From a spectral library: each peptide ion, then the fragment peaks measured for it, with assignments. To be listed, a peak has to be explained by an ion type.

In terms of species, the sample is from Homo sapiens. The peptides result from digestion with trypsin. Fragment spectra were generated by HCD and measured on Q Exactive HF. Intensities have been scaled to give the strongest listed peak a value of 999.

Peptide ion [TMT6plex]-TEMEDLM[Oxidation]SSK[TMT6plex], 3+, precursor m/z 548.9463
mz = 227.066 | h = 41 | label = ED-H2O internal
mz = 230.170 | h = 368 | label = tag ion
mz = 245.077 | h = 21 | label = ED internal
mz = 303.223 | h = 35 | label = a1
mz = 331.217 | h = 90 | label = b1
mz = 376.275 | h = 349 | label = y1
mz = 432.265 | h = 51 | label = a2
mz = 445.297 | h = 36 | label = y2-H2O
mz = 460.260 | h = 385 | label = b2
mz = 463.307 | h = 295 | label = y2
mz = 532.329 | h = 33 | label = y3-H2O
mz = 563.306 | h = 42 | label = a3
mz = 591.301 | h = 259 | label = b3
mz = 633.377 | h = 155 | label = y4-CH4SO
mz = 692.348 | h = 64 | label = a4
mz = 697.375 | h = 22 | label = y4
mz = 720.343 | h = 172 | label = b4
mz = 817.359 | h = 70 | label = b5-H2O
mz = 835.370 | h = 999 | label = b5
mz = 920.459 | h = 26 | label = a6
mz = 948.453 | h = 55 | label = b6
Estimated probability: 99%

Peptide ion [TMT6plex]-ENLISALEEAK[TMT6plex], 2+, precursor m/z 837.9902
mz = 230.170 | h = 999 | label = tag ion
mz = 331.217 | h = 146 | label = a1
mz = 359.212 | h = 225 | label = b1
mz = 376.276 | h = 579 | label = y1
mz = 445.261 | h = 57 | label = y6²⁺
mz = 447.313 | h = 230 | label = y2
mz = 473.256 | h = 390 | label = b2
mz = 558.345 | h = 311 | label = a3
mz = 576.355 | h = 106 | label = y3
mz = 586.340 | h = 347 | label = b3
mz = 671.428 | h = 59 | label = a4
mz = 699.424 | h = 186 | label = b4
mz = 705.398 | h = 80 | label = y4
mz = 786.456 | h = 133 | label = b5
mz = 818.482 | h = 104 | label = y5
mz = 857.493 | h = 93 | label = b6
mz = 889.519 | h = 72 | label = y6
mz = 970.578 | h = 74 | label = b7
mz = 976.552 | h = 184 | label = y7
mz = 1089.635 | h = 66 | label = y8
mz = 1099.618 | h = 64 | label = b8
mz = 1228.662 | h = 59 | label = b9
Estimated probability: 99%

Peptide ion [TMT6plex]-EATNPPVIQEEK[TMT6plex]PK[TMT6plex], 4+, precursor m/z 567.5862
mz = 169.133 | h = 180 | label = PV-CO internal
mz = 195.113 | h = 42 | label = PP internal
mz = 197.128 | h = 145 | label = PV internal
mz = 230.170 | h = 553 | label = tag ion
mz = 242.150 | h = 42 | label = IQ internal
mz = 294.181 | h = 66 | label = PPV internal
mz = 331.217 | h = 47 | label = a1
mz = 359.212 | h = 229 | label = b1
mz = 376.276 | h = 88 | label = y1
mz = 402.255 | h = 63 | label = a2
mz = 415.796 | h = 103 | label = y3²⁺
mz = 430.250 | h = 238 | label = b2
mz = 455.318 | h = 39 | label = y2-H2O
mz = 473.328 | h = 459 | label = y2
mz = 480.318 | h = 125 | label = y4²⁺
mz = 487.307 | h = 47 | label = EK[TMT6plex] internal
mz = 503.302 | h = 54 | label = a3
mz = 513.287 | h = 174 | label = b3-H2O
mz = 531.297 | h = 272 | label = b3
mz = 535.834 | h = 36 | label = y5-H2O²⁺
mz = 544.839 | h = 143 | label = y5²⁺
mz = 599.864 | h = 41 | label = y6-H2O²⁺
mz = 600.357 | h = 71 | label = y6-NH3²⁺
mz = 608.868 | h = 180 | label = y6²⁺
mz = 616.351 | h = 39 | label = EEK[TMT6plex] internal
mz = 617.345 | h = 167 | label = a4
mz = 627.330 | h = 78 | label = b4-H2O
mz = 628.310 | h = 57 | label = b4-NH3
mz = 645.340 | h = 999 | label = b4
mz = 665.410 | h = 262 | label = y7²⁺
mz = 714.945 | h = 83 | label = y8²⁺
mz = 744.409 | h = 35 | label = QEEK[TMT6plex] internal
mz = 763.471 | h = 117 | label = y9²⁺
mz = 938.512 | h = 33 | label = b7
Estimated probability: 99%

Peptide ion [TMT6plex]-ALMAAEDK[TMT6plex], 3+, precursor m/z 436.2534
mz = 115.087 | h = 47 | label = AA-CO internal
mz = 143.082 | h = 26 | label = AA internal
mz = 173.092 | h = 109 | label = AE-CO internal
mz = 201.087 | h = 68 | label = AE internal
mz = 230.170 | h = 661 | label = tag ion
mz = 246.155 | h = 26 | label = y2²⁺
mz = 273.212 | h = 167 | label = a1
mz = 301.207 | h = 562 | label = b1
mz = 376.276 | h = 748 | label = y1
mz = 386.296 | h = 185 | label = a2
mz = 414.291 | h = 990 | label = b2
mz = 473.292 | h = 28 | label = y2-H2O
mz = 491.303 | h = 501 | label = y2
mz = 517.337 | h = 137 | label = a3
mz = 545.332 | h = 999 | label = b3
mz = 588.375 | h = 96 | label = a4
mz = 602.335 | h = 123 | label = y3-H2O
mz = 616.369 | h = 556 | label = b4
mz = 620.346 | h = 181 | label = y3
mz = 687.406 | h = 75 | label = b5
mz = 691.382 | h = 48 | label = y4
Estimated probability: 99%